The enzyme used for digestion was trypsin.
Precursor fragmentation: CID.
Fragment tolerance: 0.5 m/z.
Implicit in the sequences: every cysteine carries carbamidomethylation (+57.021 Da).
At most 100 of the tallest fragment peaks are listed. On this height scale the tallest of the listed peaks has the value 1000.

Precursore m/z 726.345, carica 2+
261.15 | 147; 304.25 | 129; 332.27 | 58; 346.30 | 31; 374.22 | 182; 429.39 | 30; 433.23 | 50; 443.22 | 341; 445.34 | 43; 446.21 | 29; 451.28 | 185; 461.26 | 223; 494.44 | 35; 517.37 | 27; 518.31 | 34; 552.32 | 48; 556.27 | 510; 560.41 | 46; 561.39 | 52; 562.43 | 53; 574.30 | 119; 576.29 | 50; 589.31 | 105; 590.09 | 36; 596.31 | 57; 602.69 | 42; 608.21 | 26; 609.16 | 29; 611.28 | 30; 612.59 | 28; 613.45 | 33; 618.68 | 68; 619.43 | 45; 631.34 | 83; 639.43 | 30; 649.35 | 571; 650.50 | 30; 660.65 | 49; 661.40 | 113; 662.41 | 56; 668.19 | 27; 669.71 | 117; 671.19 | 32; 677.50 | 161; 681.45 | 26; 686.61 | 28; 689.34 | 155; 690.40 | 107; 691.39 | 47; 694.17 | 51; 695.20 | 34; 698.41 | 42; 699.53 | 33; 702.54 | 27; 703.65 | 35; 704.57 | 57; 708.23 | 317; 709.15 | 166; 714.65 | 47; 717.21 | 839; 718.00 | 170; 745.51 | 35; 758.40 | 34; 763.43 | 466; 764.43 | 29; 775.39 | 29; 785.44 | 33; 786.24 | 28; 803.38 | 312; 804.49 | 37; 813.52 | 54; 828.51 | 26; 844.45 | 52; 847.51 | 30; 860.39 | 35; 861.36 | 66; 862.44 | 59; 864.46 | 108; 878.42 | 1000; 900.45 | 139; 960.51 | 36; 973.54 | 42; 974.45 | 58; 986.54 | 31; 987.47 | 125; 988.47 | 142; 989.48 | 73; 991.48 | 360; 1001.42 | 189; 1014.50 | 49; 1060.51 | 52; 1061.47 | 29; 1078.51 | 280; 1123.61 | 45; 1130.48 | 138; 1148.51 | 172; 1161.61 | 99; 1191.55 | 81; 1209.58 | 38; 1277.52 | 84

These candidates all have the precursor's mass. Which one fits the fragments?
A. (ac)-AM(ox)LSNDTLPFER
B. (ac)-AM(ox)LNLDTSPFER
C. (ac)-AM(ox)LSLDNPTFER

Choice C, (ac)-AM(ox)LSLDNPTFER. How many b and y ions match? 15 for A, 11 for B and 21 for C.

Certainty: 0.99
Fragment ions:
878.42	y7
717.21	precursor-H2O²⁺
649.35	y5
556.27	b5-H2O
763.43	y6
991.48	y8
443.22	b4-H2O
803.38	b7
1078.51	y9
461.26	b4
1001.42	b9
451.28	y3
374.22	b3
1148.51	b10
689.34	b6
261.15	b2
900.45	b8
1130.48	b10-H2O
304.25	y2
574.30	b5
1277.52	b11
631.34	y5-H2O
1191.55	y10
861.36	y7-NH3
974.45	y8-NH3
1060.51	y9-H2O
552.32	y4
804.49	b7 isotope
860.39	y7-H2O
785.44	b7-H2O
346.30	a3
650.50	y5 isotope
764.43	y6 isotope
775.39	a7